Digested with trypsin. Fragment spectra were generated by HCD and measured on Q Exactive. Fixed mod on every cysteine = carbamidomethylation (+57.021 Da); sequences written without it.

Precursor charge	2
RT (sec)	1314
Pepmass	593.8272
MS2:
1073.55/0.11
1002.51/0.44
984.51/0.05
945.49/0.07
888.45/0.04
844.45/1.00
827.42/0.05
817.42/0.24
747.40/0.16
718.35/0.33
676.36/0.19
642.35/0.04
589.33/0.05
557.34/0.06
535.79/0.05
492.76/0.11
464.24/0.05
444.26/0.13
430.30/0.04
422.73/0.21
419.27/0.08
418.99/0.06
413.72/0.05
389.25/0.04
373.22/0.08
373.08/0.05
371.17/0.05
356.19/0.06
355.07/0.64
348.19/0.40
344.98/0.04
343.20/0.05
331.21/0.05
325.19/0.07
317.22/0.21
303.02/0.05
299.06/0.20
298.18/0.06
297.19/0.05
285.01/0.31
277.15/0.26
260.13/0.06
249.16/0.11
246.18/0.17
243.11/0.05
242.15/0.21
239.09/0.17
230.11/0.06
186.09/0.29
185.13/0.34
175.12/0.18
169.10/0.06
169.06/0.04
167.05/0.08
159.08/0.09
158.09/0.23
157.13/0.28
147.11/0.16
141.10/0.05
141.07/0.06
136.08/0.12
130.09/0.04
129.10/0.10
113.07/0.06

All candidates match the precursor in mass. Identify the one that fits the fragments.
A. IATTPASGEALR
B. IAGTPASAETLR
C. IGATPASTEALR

Option B. Totals of matched b and y ions: 5 for A, 12 for B and 10 for C.

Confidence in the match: very high, 99%
Interpreted peaks:
141.07: int(GT-18)
141.10: int(PA-28)
157.13: a2
158.09: y1-17
159.08: int(GT)
169.10: int(PA)
175.12: y1
185.13: b2
230.11: int(AGT)
242.15: b3
325.19: b4-18
343.20: b4
389.25: y3
413.72: y8-18^2
422.73: y8^2
464.24: y9-18^2
492.76: y10-18^2
589.33: y5
676.36: y6
747.40: y7
827.42: y8-17
844.45: y8
984.51: y10-18
1002.51: y10
1073.55: y11